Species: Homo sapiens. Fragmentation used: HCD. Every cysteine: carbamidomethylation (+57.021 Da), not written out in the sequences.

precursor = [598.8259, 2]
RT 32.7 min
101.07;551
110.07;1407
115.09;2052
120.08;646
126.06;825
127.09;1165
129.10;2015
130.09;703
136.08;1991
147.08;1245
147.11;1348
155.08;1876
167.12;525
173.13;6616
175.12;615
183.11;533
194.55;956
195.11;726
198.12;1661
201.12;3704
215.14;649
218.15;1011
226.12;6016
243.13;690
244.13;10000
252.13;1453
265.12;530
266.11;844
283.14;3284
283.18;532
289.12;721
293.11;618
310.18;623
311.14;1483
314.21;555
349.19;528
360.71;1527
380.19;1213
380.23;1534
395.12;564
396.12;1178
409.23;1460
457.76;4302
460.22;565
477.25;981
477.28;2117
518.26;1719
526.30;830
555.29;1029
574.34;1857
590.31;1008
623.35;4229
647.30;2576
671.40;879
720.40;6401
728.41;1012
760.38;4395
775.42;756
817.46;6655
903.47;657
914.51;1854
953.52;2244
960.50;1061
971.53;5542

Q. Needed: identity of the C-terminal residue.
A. The residue is glutamine (Q).

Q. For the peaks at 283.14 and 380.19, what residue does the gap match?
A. The spacing of 97.05 matches proline (P), whose residue mass is 97.05.

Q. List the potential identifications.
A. PQGPPPPPGKPQ [almost certain, 99%]

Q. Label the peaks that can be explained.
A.
147.08	y1
244.13	y2
526.30	y5
623.35	y6
720.40	y7
360.71	y7²⁺
817.46	y8
409.23	y8²⁺
914.51	y9
457.76	y9²⁺
971.53	y10
226.12	b2
283.14	b3
380.19	b4
477.25	b5
953.52	b10
266.11	b3-NH3
460.22	b5-NH3
198.12	a2
590.31	precursor-NH3²⁺
127.09	internal GP-CO
155.08	internal GP
167.12	internal PP-CO
195.11	internal PP
252.13	internal GPP
283.18	internal PGK
349.19	internal GPPP
380.23	internal PPGK
477.28	internal PPPGK
574.34	internal PPPPGK
101.07	imm Q

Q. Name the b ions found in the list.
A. b2, b3, b4, b5 and b10.